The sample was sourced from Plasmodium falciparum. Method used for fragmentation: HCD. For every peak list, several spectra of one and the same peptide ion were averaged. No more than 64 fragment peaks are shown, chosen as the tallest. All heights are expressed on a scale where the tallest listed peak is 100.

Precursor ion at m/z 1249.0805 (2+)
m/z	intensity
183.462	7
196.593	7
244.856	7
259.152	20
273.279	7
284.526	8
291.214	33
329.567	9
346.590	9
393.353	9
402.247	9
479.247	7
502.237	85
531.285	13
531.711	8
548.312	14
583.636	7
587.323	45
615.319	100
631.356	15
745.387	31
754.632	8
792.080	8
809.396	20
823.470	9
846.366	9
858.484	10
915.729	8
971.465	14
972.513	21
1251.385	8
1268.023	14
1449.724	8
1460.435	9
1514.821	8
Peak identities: 291.214 y1, 548.312 y3, 809.396 y5, 259.152 b1, 502.237 b3, 615.319 b4, 402.247 y2-H2O, 531.285 y3-NH3, 631.356 y4-CH4SO, 745.387 y5-CH4SO, 858.484 y6-CH4SO, 972.513 y7-CH4SO, 587.323 a4
Proposed sequence: (itraq4)-NENLLNENNM(ox)DNINM(ox)QEK(itraq4)
How sure: 90%
Elemental formula: C94[13C]6H165N29[15N]2O39S2; Calculated monoisotopic mass: 2496.1464 Da; Share of listed intensity explained: 69%; Residues whose order the peaks leave open: E2-N3, L5-I13, N14-M15, Q16-E17